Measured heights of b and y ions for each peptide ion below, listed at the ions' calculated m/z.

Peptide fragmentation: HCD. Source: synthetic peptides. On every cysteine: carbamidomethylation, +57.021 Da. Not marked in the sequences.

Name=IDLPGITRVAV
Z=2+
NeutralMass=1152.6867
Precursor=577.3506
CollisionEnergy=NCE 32
> (812.499 1000) y8
> (406.753 680) y8(2+)
> (715.446 310) y7
> (229.118 250) b2
> (545.341 110) y5
> (1040.610 80) y10
> (658.425 70) y6
> (925.583 70) y9
> (463.295 50) y9(2+)
> (342.202 40) b3
> (444.293 30) y4
> (189.123 20) y2
> (118.086 10) y1
> (496.277 10) b5
> (866.509 10) b8

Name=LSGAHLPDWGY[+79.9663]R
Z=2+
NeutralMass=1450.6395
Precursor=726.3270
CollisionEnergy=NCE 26
> (873.329 1000) y6
> (579.325 650) b6
> (661.249 340) y4
> (466.241 240) b5
> (986.413 200) y7
> (562.240 190) y8(2+)
> (626.269 190) y10(2+)
> (669.785 180) y11(2+)
> (791.405 140) b8
> (1123.472 70) y8
> (175.119 50) y1
> (475.170 40) y3
> (597.758 40) y9(2+)
> (201.123 20) b2
> (776.276 20) y5
> (977.484 20) b9
> (1251.531 20) y10
> (258.145 10) b3

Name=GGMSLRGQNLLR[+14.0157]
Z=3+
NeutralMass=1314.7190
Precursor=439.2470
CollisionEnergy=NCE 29
> (535.825 1000) y9(2+)
> (601.345 230) y10(2+)
> (492.309 180) y8(2+)
> (189.135 70) y1
> (435.767 70) y7(2+)
> (302.219 40) y2
> (529.346 40) y4
> (115.050 30) b2
> (714.426 30) y6
> (415.303 20) y3
> (629.856 20) y11(2+)

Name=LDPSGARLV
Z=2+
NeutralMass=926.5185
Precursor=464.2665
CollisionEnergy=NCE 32
> (602.362 1000) y6
> (350.211 950) y7(2+)
> (699.415 620) y7
> (515.330 410) y5
> (229.118 120) b2
> (814.442 50) y8
> (118.086 30) y1
> (387.271 20) y3
> (458.309 20) y4
> (407.725 10) y8(2+)

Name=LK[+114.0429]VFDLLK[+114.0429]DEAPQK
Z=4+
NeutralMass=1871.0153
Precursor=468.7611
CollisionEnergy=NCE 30
> (372.224 1000) y3
> (687.331 510) y6
> (717.393 460) b5
> (521.780 390) y8(2+)
> (465.238 330) y7(2+)
> (356.229 310) b2
> (147.113 290) y1
> (830.477 280) b6
> (443.261 270) y4
> (929.469 250) y7
> (455.298 220) b3
> (572.304 190) y5
> (186.616 100) y3(2+)
> (275.171 90) y2
> (578.322 90) y9(2+)
> (602.366 90) b4
> (709.370 80) y11(2+)
> (1042.553 80) y8
> (943.561 70) b7
> (635.836 60) y10(2+)
> (359.200 30) b5(2+)

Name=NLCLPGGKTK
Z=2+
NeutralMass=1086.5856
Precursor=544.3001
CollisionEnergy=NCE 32
> (587.351 1000) y6
> (860.466 570) y8
> (388.165 310) b3
> (700.435 280) y7
> (228.134 220) b2
> (430.737 60) y8(2+)
> (487.279 60) y9(2+)
> (490.298 40) y5
> (248.160 30) y2
> (433.277 30) y4
> (147.113 20) y1
> (294.179 20) y6(2+)
> (501.249 20) b4
> (941.487 10) b9

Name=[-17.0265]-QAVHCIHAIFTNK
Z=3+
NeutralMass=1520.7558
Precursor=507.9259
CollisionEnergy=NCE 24
> (415.192 1000) b7(2+)
> (450.711 730) b8(2+)
> (507.253 610) b9(2+)
> (552.287 600) y9(2+)
> (693.393 390) y6
> (620.816 360) y10(2+)
> (509.272 350) y4
> (622.356 290) y5
> (580.787 280) b10(2+)
> (419.204 230) b4
> (147.113 200) y1
> (688.332 180) b12(2+)
> (631.311 120) b11(2+)
> (692.318 120) b6
> (472.272 100) y8(2+)
> (261.156 80) y2
> (579.234 80) b5
> (362.203 70) y3
> (900.414 60) b8
> (829.377 50) b7
> (670.351 30) y11(2+)
> (830.452 30) y7
> (1013.499 30) b9
> (183.076 20) b2
> (282.145 20) b3
> (347.200 10) y6(2+)
> (705.869 10) y12(2+)

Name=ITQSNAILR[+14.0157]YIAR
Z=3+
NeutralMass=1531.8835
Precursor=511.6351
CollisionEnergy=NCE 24
> (659.883 1000) y11(2+)
> (710.407 660) y12(2+)
> (595.854 400) y10(2+)
> (215.139 150) b2
> (552.338 60) y9(2+)
> (506.301 40) b9(2+)
> (403.256 20) y6(2+)
> (459.798 20) y7(2+)
> (495.316 20) y8(2+)

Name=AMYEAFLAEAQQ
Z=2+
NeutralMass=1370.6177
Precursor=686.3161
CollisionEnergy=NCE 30
> (147.076 1000) y1
> (275.135 190) y2
> (346.172 120) y3
> (203.085 110) b2
> (546.252 100) y5
> (566.228 100) b5
> (659.336 90) y6
> (713.296 90) b6
> (495.191 70) b4
> (366.148 60) b3
> (475.215 60) y4
> (826.380 50) b7
> (897.417 40) b8

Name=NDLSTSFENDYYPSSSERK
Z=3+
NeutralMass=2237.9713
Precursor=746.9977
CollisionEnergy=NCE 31
> (790.405 1000) y7
> (230.077 510) b2
> (343.161 290) b3
> (948.916 270) y16(2+)
> (953.469 260) y8
> (395.706 170) y7(2+)
> (854.876 140) y14(2+)
> (905.400 140) y15(2+)
> (1116.532 140) y9
> (693.353 100) y6
> (811.360 100) y13(2+)
> (1005.458 80) y17(2+)
> (1345.602 80) y11
> (606.321 60) y5
> (737.826 60) y12(2+)
> (1231.559 60) y10
> (303.214 50) y2
> (430.193 50) b4
> (1474.645 50) y12
> (519.289 40) y4
> (477.238 30) y8(2+)
> (673.305 30) y11(2+)
> (147.113 20) y1
> (616.283 20) y10(2+)
> (894.384 20) b8
> (1123.454 20) b10
> (558.770 10) y9(2+)

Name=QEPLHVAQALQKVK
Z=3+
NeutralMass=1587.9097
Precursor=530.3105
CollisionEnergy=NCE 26
> (666.411 1000) y12(2+)
> (258.108 226) b2
> (561.343 145) y10(2+)
> (686.456 129) y6
> (147.113 113) y1
> (502.335 113) y4
> (615.419 113) y5
> (885.552 97) y8
> (492.814 81) y9(2+)
> (730.933 65) y13(2+)
> (814.515 65) y7
> (246.181 48) y2
> (308.213 48) y5(2+)
> (374.276 48) y3
> (352.690 32) b6(2+)
> (388.208 32) b7(2+)
> (407.761 32) y7(2+)
> (443.279 32) y8(2+)
> (605.304 32) b5
> (617.885 32) y11(2+)
> (721.909 32) b13(2+)
> (984.620 32) y9
> (303.156 16) b5(2+)
> (343.732 16) y6(2+)
> (452.238 16) b8(2+)
> (487.756 16) b9(2+)
> (672.375 16) b12(2+)
> (775.410 16) b7

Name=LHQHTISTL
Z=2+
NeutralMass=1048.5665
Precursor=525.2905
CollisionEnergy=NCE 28
> (459.743 1000) b8(2+)
> (233.150 855) y2
> (799.431 843) y7
> (468.749 807) y8(2+)
> (251.150 711) b2
> (730.399 711) b6
> (617.315 590) b5
> (409.219 578) b7(2+)
> (400.219 554) y7(2+)
> (365.703 506) b6(2+)
> (132.102 446) y1
> (309.161 422) b5(2+)
> (817.432 349) b7
> (320.182 289) y3
> (379.209 205) b3
> (918.479 133) b8
> (936.490 120) y8
> (534.313 108) y5
> (671.372 96) y6
> (433.266 84) y4